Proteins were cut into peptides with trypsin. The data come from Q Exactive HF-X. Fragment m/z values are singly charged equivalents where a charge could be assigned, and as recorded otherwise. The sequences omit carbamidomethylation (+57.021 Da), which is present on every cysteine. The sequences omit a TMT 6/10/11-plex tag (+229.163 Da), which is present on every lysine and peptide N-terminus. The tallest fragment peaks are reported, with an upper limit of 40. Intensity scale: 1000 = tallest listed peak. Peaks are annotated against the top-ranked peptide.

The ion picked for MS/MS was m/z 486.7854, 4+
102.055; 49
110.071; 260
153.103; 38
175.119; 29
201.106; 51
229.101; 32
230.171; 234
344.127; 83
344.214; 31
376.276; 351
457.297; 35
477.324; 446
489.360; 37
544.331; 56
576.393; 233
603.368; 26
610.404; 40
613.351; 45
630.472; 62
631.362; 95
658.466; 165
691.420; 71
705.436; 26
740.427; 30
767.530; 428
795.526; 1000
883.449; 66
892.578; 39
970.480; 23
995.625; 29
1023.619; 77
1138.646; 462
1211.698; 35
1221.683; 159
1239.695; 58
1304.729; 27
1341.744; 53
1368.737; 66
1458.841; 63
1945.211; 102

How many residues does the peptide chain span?
It contains 11 residues.

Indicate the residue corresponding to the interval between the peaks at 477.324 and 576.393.
The residue matching the gap of 99.069 is valine (V), residue mass 99.068.

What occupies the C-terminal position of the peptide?
That is lysine (K).

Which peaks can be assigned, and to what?
376.276  y(1)
477.324  y(2)
576.393  y(3)
705.436  y(4)
658.466  b(2)
795.526  b(3)
892.578  b(4)
1023.619  b(5)
1138.646  b(6)
1239.695  b(7)
1368.737  b(8)
344.214  y(4)-H2O^2
1221.683  b(7)-H2O
630.472  a(2)
767.530  a(3)
995.625  a(5)
1211.698  a(7)
201.106  PM-CO internal
229.101  PM internal
344.127  PMD internal
102.055  imm E
110.071  imm H
230.171  tag ion

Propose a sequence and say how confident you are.
AKHPMDTEVTK
Estimated probability: 99%

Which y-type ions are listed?
y1, y2, y3 and y4.

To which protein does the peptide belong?
AP-2 complex subunit alpha-2 (AP2A2, O94973), residues 857 to 867.